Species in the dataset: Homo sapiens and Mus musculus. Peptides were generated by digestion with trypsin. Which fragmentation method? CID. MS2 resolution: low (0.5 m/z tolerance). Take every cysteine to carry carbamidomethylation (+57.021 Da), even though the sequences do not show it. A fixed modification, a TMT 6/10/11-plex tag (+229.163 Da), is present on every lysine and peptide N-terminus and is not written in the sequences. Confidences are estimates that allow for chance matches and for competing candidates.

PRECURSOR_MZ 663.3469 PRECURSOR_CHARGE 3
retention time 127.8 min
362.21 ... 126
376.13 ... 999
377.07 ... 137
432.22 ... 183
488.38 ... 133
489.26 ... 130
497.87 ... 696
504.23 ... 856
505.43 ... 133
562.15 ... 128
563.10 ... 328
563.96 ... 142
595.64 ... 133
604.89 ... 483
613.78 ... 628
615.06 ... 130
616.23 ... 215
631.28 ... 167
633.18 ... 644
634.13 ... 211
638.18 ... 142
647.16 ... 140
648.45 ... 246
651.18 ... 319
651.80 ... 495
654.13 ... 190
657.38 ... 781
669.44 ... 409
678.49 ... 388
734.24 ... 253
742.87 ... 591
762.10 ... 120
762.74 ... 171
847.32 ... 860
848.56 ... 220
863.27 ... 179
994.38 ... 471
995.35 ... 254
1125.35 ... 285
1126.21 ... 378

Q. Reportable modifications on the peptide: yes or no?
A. The answer is no.

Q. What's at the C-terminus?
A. Lysine (K)

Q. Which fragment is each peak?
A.
376.13,y1
847.32,b6
504.23,y2
657.38,precursor-18^3
497.87,y6^2 or b7^2
633.18,y3
613.78,b9^2
742.87,b11^2
604.89,b9-18^2
994.38,y6 or b7
669.44,b10-18^2
678.49,b10^2
563.10,b8^2
1125.35,b8
734.24,b5
616.23,y3-17
634.13,y3+i
432.22,y5^2
863.27,y5
505.43,y2+i
562.15,y7-18^2

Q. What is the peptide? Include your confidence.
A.
#1 FGGQDIFMTEEQK (99%)

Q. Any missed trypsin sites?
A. No site was missed.

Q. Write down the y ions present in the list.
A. y1, y2, y3 and y5.

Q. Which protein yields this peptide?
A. Sodium channel protein type 3 subunit alpha (SCN3A, Q9NY46, Homo sapiens), residues 1478 to 1490 (other genes whose proteins hold it: 7).